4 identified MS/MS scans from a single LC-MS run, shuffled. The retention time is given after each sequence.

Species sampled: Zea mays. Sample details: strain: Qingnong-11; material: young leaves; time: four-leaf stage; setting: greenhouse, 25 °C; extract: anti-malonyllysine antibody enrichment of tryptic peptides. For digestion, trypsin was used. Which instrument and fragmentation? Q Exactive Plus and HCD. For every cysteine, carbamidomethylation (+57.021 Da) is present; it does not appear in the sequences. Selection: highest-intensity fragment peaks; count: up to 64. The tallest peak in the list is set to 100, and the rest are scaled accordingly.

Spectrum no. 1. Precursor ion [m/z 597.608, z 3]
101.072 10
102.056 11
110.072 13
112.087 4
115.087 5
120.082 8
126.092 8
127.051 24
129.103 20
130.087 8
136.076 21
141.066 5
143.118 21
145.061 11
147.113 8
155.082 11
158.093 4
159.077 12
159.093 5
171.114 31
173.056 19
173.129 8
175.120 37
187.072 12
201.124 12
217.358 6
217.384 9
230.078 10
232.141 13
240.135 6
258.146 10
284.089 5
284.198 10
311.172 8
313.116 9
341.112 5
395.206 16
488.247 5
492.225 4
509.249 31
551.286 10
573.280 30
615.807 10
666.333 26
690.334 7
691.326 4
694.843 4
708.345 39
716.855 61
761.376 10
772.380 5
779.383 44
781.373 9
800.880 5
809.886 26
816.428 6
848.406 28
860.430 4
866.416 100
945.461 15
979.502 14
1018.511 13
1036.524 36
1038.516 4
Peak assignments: 175.120 = y1, 573.280 = y4, 848.406 = y6, 945.461 = y7, 551.286 = y8++, 615.807 = y9++, 666.333 = y10++, 716.855 = y11++, 781.373 = y12++, 809.886 = y13++, 173.056 = b2, 230.078 = b3, 158.093 = y1-NH3, 708.345 = y11-NH3++, 800.880 = y13-H2O++, 341.112 = b4-H2O, 145.061 = a2, 488.247 = internal-TTER, 101.072 = imm. Q, 102.056 = imm. E, 112.087 = imm. R-NH3, 120.082 = imm. F, 159.093 = imm. W
Shortlist:
#1 GDGETTERPFQPWDR (prob. 99%)
tR = 18.1 min

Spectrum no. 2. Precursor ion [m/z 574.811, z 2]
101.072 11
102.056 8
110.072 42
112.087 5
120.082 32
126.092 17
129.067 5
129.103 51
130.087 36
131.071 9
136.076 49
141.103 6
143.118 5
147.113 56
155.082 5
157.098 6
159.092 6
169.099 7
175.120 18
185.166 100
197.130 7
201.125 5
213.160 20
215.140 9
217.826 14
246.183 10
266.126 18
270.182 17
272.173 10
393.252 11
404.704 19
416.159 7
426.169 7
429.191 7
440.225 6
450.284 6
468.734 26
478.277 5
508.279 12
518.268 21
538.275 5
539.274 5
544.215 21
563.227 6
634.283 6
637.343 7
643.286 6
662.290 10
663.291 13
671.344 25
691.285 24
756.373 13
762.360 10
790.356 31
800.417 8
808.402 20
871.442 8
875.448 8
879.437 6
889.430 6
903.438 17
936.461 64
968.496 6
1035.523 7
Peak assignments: 147.113 = y1, 246.183 = y2, 393.252 = y3, 508.279 = y4, 671.344 = y5, 808.402 = y6, 404.704 = y6++, 879.437 = y7, 440.225 = y7++, 936.461 = y8, 468.734 = y8++, 1035.523 = y9, 518.268 = y9++, 213.160 = b2, 270.182 = b3, 478.277 = b5, 756.373 = b7, 903.438 = b8, 129.103 = y1-H2O, 130.087 = y1-NH3, 185.166 = a2, 450.284 = a5, 875.448 = a8, 101.072 = internal-GA-CO, 129.067 = internal-GA, 157.098 = internal-VG, 266.126 = internal-GAH, 416.159 = internal-HYD, 426.169 = internal-YDF, 429.191 = internal-GAHY, 563.227 = internal-HYDF, 110.072 = imm. H, 120.082 = imm. F, 136.076 = imm. Y
Shortlist:
#1 LVGAHYDFVK (prob. 99%)
tR = 16.3 min

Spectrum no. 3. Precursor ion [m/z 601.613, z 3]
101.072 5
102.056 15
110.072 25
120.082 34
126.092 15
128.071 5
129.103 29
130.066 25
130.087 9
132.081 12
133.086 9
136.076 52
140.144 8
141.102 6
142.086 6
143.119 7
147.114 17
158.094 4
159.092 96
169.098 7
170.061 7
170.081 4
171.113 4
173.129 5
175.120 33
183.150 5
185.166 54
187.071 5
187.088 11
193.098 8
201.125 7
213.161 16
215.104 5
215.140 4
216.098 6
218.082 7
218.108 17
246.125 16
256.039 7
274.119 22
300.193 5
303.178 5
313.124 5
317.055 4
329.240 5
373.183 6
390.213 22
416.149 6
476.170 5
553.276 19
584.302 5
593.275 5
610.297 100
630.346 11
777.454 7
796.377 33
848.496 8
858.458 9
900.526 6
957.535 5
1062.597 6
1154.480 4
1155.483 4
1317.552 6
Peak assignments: 175.120 = y1, 303.178 = y2, 390.213 = y3, 553.276 = y4, 610.297 = y5, 796.377 = y6, 1154.480 = y9, 1317.552 = y10, 213.161 = b2, 300.193 = b3, 158.094 = y1-NH3, 373.183 = y3-NH3, 593.275 = y5-NH3, 185.166 = a2, 173.129 = internal-IS-CO, 201.125 = internal-IS, 216.098 = internal-SQ, 246.125 = internal-SW-CO, 274.119 = internal-SW, 101.072 = imm. Q, 102.056 = imm. E, 136.076 = imm. Y, 159.092 = imm. W, 1155.483 = y9 M+1
Shortlist:
#1 VISWYDNEWGYSQR (prob. 99%)
tR = 28.8 min

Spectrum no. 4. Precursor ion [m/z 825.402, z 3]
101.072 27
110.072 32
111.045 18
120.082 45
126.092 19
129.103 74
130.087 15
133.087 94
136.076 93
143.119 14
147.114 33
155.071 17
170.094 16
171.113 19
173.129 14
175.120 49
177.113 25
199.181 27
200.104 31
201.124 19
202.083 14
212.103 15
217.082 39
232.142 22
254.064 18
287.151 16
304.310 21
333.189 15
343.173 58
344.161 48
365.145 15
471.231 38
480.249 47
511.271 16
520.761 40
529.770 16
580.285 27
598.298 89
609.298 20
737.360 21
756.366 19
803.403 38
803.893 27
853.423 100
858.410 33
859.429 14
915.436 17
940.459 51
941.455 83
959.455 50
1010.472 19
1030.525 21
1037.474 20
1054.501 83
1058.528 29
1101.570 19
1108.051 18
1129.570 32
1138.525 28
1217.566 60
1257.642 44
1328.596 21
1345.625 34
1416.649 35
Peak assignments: 175.120 = y1, 232.142 = y2, 333.189 = y3, 609.298 = y5, 756.366 = y6, 853.423 = y7, 940.459 = y8, 1054.501 = y9, 1217.566 = y10, 1345.625 = y11, 1416.649 = y12, 343.173 = b3, 511.271 = b5, 598.298 = b6, 858.410 = b8, 959.455 = b9, 1058.528 = b10, 529.770 = b10++, 1129.570 = b11, 1257.642 = b12, 1037.474 = y9-NH3, 1328.596 = y11-NH3, 212.103 = b4-NH3++, 580.285 = b6-H2O, 941.455 = b9-H2O, 471.231 = b9-H2O++, 520.761 = b10-H2O++, 1030.525 = a10, 1101.570 = a11, 143.119 = internal-VA-CO, 171.113 = internal-VA, 173.129 = internal-TV-CO, 200.104 = internal-AQ, 201.124 = internal-TV, 202.083 = internal-NS, 365.145 = internal-YNS, 101.072 = imm. Q, 120.082 = imm. F, 136.076 = imm. Y
Shortlist:
#1 RADPASPYTVAQYNSPFEFTGR (prob. 99%)
tR = 28.3 min